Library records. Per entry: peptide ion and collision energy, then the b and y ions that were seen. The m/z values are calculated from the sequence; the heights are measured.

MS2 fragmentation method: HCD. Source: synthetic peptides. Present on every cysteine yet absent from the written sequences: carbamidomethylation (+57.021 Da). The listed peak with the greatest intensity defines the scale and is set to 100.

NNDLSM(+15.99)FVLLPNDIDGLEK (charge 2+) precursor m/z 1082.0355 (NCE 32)
- 147.113 ... 3 (y1)
- 229.093 ... 17 (b2)
- 276.155 ... 4 (y2)
- 344.120 ... 31 (b3)
- 389.239 ... 2 (y3)
- 446.261 ... 21 (y4)
- 457.204 ... 7 (b4)
- 544.236 ... 4 (b5)
- 561.288 ... 13 (y5)
- 674.372 ... 10 (y6)
- 691.272 ... 3 (b6)
- 789.399 ... 5 (y7)
- 838.340 ... 4 (b7)
- 903.442 ... 4 (y8)
- 937.408 ... 4 (b8)
- 1000.495 ... 100 (y9)
- 1113.579 ... 29 (y10)
- 1226.663 ... 27 (y11)
- 1325.731 ... 12 (y12)
- 1472.800 ... 5 (y13)
- 1619.835 ... 2 (y14)
- 1706.867 ... 3 (y15)

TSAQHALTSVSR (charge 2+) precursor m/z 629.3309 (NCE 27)
- 175.119 ... 8 (y1)
- 189.087 ... 11 (b2)
- 260.124 ... 6 (b3)
- 262.151 ... 9 (y2)
- 361.219 ... 5 (y3)
- 388.183 ... 21 (b4)
- 435.743 ... 54 (y8++)
- 448.251 ... 17 (y4)
- 499.773 ... 18 (y9++)
- 525.242 ... 44 (b5)
- 535.291 ... 62 (y10++)
- 549.299 ... 41 (y5)
- 578.807 ... 25 (y11++)
- 596.279 ... 39 (b6)
- 662.383 ... 66 (y6)
- 709.363 ... 19 (b7)
- 733.420 ... 100 (y7)
- 810.410 ... 8 (b8)
- 870.479 ... 84 (y8)
- 897.442 ... 2 (b9)
- 996.511 ... 3 (b10)
- 998.538 ... 12 (y9)
- 1069.575 ... 6 (y10)
- 1083.543 ... 2 (b11)

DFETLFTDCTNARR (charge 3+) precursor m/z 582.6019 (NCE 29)
- 175.119 ... 9 (y1)
- 263.103 ... 20 (b2)
- 389.193 ... 18 (y6++)
- 392.145 ... 5 (b3)
- 446.706 ... 3 (y7++)
- 493.193 ... 3 (b4)
- 497.230 ... 14 (y8++)
- 570.764 ... 54 (y9++)
- 627.306 ... 31 (y10++)
- 677.830 ... 69 (y11++)
- 742.352 ... 100 (y12++)
- 777.378 ... 3 (y6)

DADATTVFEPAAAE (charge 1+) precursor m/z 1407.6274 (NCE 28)
- 148.060 ... 2 (y1)
- 187.071 ... 1 (b2)
- 219.098 ... 1 (y2)
- 290.135 ... 5 (y3)
- 302.098 ... 4 (b3)
- 361.172 ... 2 (y4)
- 373.135 ... 8 (b4)
- 458.225 ... 100 (y5)
- 474.183 ... 9 (b5)
- 575.231 ... 8 (b6)
- 587.267 ... 17 (y6)
- 674.299 ... 12 (b7)
- 734.336 ... 6 (y7)
- 821.368 ... 8 (b8)
- 950.410 ... 8 (b9)
- 1118.500 ... 1 (b11)
- 1189.537 ... 2 (b12)

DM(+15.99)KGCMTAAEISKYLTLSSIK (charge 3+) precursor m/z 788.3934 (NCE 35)
- 147.113 ... 100 (y1)
- 260.197 ... 39 (y2)
- 263.070 ... 34 (b2)
- 347.229 ... 22 (y3)
- 391.165 ... 5 (b3)
- 420.656 ... 9 (b7++)
- 434.261 ... 35 (y4)
- 448.186 ... 6 (b4)
- 456.175 ... 10 (b8++)
- 491.693 ... 14 (b9++)
- 526.821 ... 15 (y9++)
- 547.345 ... 22 (y5)
- 556.214 ... 8 (b10++)
- 570.337 ... 20 (y10++)
- 608.217 ... 7 (b5)
- 626.879 ... 11 (y11++)
- 648.393 ... 47 (y6)
- 691.401 ... 6 (y12++)
- 720.320 ... 11 (b13++)
- 726.919 ... 10 (y13++)
- 761.477 ... 53 (y7)
- 812.961 ... 14 (y15++)
- 911.342 ... 7 (b8)
- 924.540 ... 94 (y8)
- 958.497 ... 11 (y17++)
- 982.379 ... 8 (b9)
- 987.008 ... 51 (y18++)
- 1051.055 ... 16 (y19++)
- 1052.635 ... 18 (y9)
- 1111.422 ... 16 (b10)
- 1139.667 ... 54 (y10)
- 1252.751 ... 14 (y11)

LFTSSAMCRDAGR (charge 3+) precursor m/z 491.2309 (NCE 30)
- 175.119 ... 34 (y1)
- 209.606 ... 17 (y4++)
- 261.160 ... 9 (b2)
- 303.178 ... 13 (y3)
- 362.207 ... 1 (b3)
- 418.204 ... 37 (y4)
- 433.192 ... 1 (y7++)
- 468.711 ... 3 (y8++)
- 512.227 ... 8 (y9++)
- 555.743 ... 23 (y10++)
- 574.306 ... 11 (y5)
- 585.258 ... 2 (b10++)
- 606.266 ... 100 (y11++)
- 607.309 ... 3 (b6)
- 679.801 ... 27 (y12++)
- 734.336 ... 7 (y6)

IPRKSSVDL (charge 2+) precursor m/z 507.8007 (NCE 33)
- 132.102 ... 16 (y1)
- 211.144 ... 2 (b2)
- 247.129 ... 39 (y2)
- 335.206 ... 2 (b6++)
- 346.197 ... 2 (y3)
- 367.245 ... 3 (b3)
- 384.740 ... 14 (b7++)
- 442.253 ... 74 (b8++)
- 451.259 ... 100 (y8++)
- 495.340 ... 5 (b4)
- 582.372 ... 5 (b5)
- 648.356 ... 2 (y6)
- 669.404 ... 12 (b6)
- 768.473 ... 32 (b7)
- 804.457 ... 5 (y7)
- 883.500 ... 29 (b8)
- 901.510 ... 46 (y8)

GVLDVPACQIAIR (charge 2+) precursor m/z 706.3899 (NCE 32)
- 157.097 ... 11 (b2)
- 175.119 ... 8 (y1)
- 270.181 ... 6 (b3)
- 288.203 ... 1 (y2)
- 359.240 ... 2 (y3)
- 385.208 ... 18 (b4)
- 464.755 ... 14 (y8++)
- 484.277 ... 5 (b5)
- 514.289 ... 2 (y9++)
- 600.383 ... 2 (y5)
- 760.413 ... 4 (y6)
- 831.451 ... 5 (y7)
- 928.503 ... 100 (y8)
- 1027.572 ... 8 (y9)
- 1142.599 ... 11 (y10)
- 1255.683 ... 2 (y11)

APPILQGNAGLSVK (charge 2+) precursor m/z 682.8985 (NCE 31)
- 147.113 ... 6 (y1)
- 169.097 ... 37 (b2)
- 246.181 ... 3 (y2)
- 266.150 ... 18 (b3)
- 333.213 ... 6 (y3)
- 379.234 ... 12 (b4)
- 446.297 ... 2 (y4)
- 492.318 ... 12 (b5)
- 503.319 ... 5 (y5)
- 574.356 ... 3 (y6)
- 598.854 ... 17 (y12++)
- 620.377 ... 6 (b6)
- 647.380 ... 100 (y13++)
- 688.399 ... 3 (y7)
- 745.420 ... 21 (y8)
- 791.441 ... 1 (b8)
- 873.479 ... 20 (y9)
- 986.563 ... 24 (y10)
- 1032.584 ... 2 (b11)
- 1099.647 ... 6 (y11)
- 1196.700 ... 55 (y12)

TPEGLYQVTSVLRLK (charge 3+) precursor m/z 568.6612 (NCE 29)
- 147.113 ... 5 (y1)
- 199.108 ... 28 (b2)
- 260.197 ... 5 (y2)
- 265.195 ... 2 (y4++)
- 314.729 ... 5 (y5++)
- 328.150 ... 10 (b3)
- 358.245 ... 15 (y6++)
- 385.172 ... 3 (b4)
- 408.769 ... 38 (y7++)
- 416.298 ... 10 (y3)
- 458.303 ... 11 (y8++)
- 498.256 ... 18 (b5)
- 522.332 ... 10 (y9++)
- 529.382 ... 38 (y4)
- 603.864 ... 23 (y10++)
- 628.450 ... 28 (y5)
- 660.406 ... 7 (y11++)
- 661.319 ... 23 (b6)
- 688.917 ... 59 (y12++)
- 715.482 ... 85 (y6)
- 722.893 ... 7 (b13++)
- 753.438 ... 87 (y13++)
- 779.435 ... 3 (b14++)
- 789.378 ... 49 (b7)
- 801.964 ... 39 (y14++)
- 816.530 ... 100 (y7)
- 888.446 ... 20 (b8)
- 915.599 ... 26 (y8)
- 1043.657 ... 5 (y9)

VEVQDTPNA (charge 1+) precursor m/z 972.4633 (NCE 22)
- 204.098 ... 1 (y2)
- 229.118 ... 3 (b2)
- 301.151 ... 28 (y3)
- 328.187 ... 4 (b3)
- 402.198 ... 15 (y4)
- 456.245 ... 9 (b4)
- 517.225 ... 3 (y5)
- 571.272 ... 9 (b5)
- 645.284 ... 11 (y6)
- 672.320 ... 100 (b6)
- 744.352 ... 15 (y7)
- 769.373 ... 2 (b7)
- 883.416 ... 6 (b8)

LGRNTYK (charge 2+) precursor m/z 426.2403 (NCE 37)
- 147.113 ... 100 (y1)
- 171.113 ... 5 (b2)
- 310.176 ... 22 (y2)
- 327.214 ... 27 (b3)
- 369.698 ... 5 (y6++)
- 441.257 ... 32 (b4)
- 542.305 ... 83 (b5)
- 705.368 ... 27 (b6)
- 738.389 ... 41 (y6)

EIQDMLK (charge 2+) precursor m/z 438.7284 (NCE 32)
- 147.113 ... 85 (y1)
- 243.134 ... 5 (b2)
- 260.197 ... 64 (y2)
- 317.665 ... 4 (y5++)
- 374.207 ... 1 (y6++)
- 391.237 ... 48 (y3)
- 506.264 ... 100 (y4)
- 634.323 ... 85 (y5)
- 747.407 ... 7 (y6)